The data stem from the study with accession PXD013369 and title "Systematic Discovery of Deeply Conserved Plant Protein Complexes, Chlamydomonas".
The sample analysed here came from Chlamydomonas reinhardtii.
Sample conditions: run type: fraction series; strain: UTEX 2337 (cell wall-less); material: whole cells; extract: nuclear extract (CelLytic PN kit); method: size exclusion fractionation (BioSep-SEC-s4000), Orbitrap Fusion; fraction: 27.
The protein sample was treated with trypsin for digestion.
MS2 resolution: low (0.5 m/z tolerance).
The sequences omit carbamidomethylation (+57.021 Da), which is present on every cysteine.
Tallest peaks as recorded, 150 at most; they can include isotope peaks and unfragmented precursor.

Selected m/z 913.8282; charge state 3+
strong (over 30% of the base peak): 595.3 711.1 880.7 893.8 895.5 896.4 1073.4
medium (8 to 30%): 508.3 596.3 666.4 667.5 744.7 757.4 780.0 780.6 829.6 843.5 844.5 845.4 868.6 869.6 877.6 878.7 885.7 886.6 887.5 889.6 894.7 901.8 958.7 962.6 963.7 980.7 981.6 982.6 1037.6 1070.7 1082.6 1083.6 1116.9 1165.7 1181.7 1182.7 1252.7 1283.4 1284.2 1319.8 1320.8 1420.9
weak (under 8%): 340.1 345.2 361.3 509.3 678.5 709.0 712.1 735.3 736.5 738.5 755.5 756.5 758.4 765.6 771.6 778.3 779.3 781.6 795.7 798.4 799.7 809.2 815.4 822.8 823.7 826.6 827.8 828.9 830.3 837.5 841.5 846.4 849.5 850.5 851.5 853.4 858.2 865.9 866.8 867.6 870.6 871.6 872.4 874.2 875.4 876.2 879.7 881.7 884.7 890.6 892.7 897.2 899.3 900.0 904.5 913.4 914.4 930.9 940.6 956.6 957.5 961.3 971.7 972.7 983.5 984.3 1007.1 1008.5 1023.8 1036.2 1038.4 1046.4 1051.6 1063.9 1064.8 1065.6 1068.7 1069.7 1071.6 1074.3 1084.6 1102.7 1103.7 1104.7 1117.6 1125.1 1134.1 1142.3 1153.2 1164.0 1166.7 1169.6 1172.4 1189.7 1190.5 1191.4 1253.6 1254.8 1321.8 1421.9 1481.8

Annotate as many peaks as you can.
* 361.3 = y2
* 508.3 = y3
* 595.3 = y4
* 666.4 = y5
* 981.6 = y8
* 1082.6 = y9
* 1181.7 = y10
* 1252.7 = y11
* 1420.9 = y13
* 711.1 = y13²⁺
* 880.7 = y17²⁺
* 780.6 = b7
* 893.8 = b8
* 1319.8 = b13
* 744.7 = b15²⁺
* 780.0 = b16²⁺
* 829.6 = b17²⁺
* 1073.4 = b22²⁺
* 1116.9 = b23²⁺
* 1283.4 = b25²⁺
* 877.6 = y7-NH3
* 962.6 = b9-H2O
* 980.7 = b9 or y19²⁺
* 509.3 = y3 isotope
* 596.3 = y4 isotope
* 781.6 = b7 isotope
* 963.7 = b9-H2O isotope
* 982.6 = y8 isotope
* 1083.6 = y9 isotope
* 1182.7 = y10 isotope
* 1253.6 = y11 isotope
* 1320.8 = b13 isotope
* 1421.9 = y13 isotope

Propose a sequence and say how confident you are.
IPLTLELLSPGGQPAAVTSDLASFWR [0.99]

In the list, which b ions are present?
b7, b8, b13, b15, b16, b17, b22, b23 and b25.

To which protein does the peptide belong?
ATP-dependent helicase HrpB (CHLRE_01g024251v5, A0A2K3E6A8), residues 1073 to 1098.